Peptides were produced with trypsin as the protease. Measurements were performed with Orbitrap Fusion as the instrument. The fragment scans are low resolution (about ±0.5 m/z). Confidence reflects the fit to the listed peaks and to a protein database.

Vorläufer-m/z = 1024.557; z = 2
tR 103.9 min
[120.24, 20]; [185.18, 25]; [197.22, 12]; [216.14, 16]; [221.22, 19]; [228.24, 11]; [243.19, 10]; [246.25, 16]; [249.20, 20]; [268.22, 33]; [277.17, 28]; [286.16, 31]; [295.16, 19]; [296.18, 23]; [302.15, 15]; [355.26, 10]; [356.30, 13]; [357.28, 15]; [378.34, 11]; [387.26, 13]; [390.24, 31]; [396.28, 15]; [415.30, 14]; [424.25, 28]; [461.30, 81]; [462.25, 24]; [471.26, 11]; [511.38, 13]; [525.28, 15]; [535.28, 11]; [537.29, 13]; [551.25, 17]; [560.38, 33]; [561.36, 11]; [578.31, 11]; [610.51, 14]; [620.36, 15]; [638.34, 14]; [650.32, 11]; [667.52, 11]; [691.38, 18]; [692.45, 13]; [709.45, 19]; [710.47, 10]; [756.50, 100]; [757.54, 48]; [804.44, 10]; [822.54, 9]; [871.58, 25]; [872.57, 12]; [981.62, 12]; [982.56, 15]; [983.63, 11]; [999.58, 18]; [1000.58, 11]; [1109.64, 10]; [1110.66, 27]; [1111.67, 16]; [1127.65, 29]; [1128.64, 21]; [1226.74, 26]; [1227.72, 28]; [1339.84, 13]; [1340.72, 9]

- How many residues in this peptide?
  18 amino acid residues.

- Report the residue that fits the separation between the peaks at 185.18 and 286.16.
  Gap: 100.98 | Match: threonine (T) | Residue mass: 101.05

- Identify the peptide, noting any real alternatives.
  LATFFELVQQDPVVSQVK
Estimated probability: 99%
Close rivals: none found

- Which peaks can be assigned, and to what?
  y2	246.25
y4	461.30
y5	560.38
y7	756.50
y8	871.58
y9	999.58
y10	1127.65
y11	1226.74
y12	1339.84
b2	185.18
b3	286.16
b6	709.45
b7	822.54
y2-H2O	228.24
y3-H2O	356.30
y3-NH3	357.28
y9-H2O	981.62
y9-NH3	982.56
y10-H2O	1109.64
y10-NH3	1110.66
b3-H2O	268.22
b4-H2O	415.30
b6-H2O	691.38
b7-H2O	804.44
imm F	120.24
y4 iso1	462.25
y5 iso1	561.36
b6 iso1	710.47
y7 iso1	757.54
y8 iso1	872.57
y9-NH3 iso1	983.63
y9 iso1	1000.58
y10-NH3 iso1	1111.67
y10 iso1	1128.64
y12 iso1	1340.72

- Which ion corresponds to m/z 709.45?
  The peak at m/z 709.45 comes from b6, that is, the first 6 residues (LATFFE), charge 1+.

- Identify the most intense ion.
  m/z 756.50 is identified as y7, representing the last 7 residues (PVVSQVK), charge 1+.